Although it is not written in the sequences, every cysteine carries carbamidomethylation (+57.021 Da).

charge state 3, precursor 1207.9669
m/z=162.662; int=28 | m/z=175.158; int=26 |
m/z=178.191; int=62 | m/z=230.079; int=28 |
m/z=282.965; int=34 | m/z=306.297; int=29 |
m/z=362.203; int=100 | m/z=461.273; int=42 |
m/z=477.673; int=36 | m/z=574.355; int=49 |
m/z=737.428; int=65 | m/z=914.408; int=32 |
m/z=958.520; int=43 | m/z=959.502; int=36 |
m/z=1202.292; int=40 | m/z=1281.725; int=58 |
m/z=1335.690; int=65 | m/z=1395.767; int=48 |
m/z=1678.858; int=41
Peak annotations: 230.079 [b3], 362.203 [y4], 461.273 [y5], 574.355 [y6], 737.428 [y7], 958.520 [b9], 1202.292 [parent-NH3^3], 1281.725 [b12], 1335.690 [y12], 1395.767 [b13], 1678.858 [y15]
Potential peptides:
1. DGGAQLLFRPLLNKYEQETLENQNLYLVGASK (prob. 90%)
PTMs: none
Calculated mass: 3620.8839 Da
Error: -1.4 ppm
Explained intensity: 67%
Cleavages seen: 10 of 31
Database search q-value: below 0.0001
From protein: Anoctamin-10 (ANO10, Q9NW15)
Neutral mass: 3620.879 Da
Stretches of unproven order: D1-G3, A4-R9, P10-L12, K14-Q17, E18-L20, E21-L25, G29-K32

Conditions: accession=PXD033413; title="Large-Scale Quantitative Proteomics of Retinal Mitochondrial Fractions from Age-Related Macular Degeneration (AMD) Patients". Derived from Homo sapiens. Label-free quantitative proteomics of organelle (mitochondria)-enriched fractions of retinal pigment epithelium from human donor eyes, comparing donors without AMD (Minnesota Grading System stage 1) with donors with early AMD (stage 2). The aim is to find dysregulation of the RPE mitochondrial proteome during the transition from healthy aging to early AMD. Recorded for this sample: material: retinal pigment epithelium, organelle-enriched fraction; clinical group: early AMD (Minnesota Grading System stage 2). Digest: trypsin. Measurements were performed with Orbitrap Fusion Lumos as the instrument.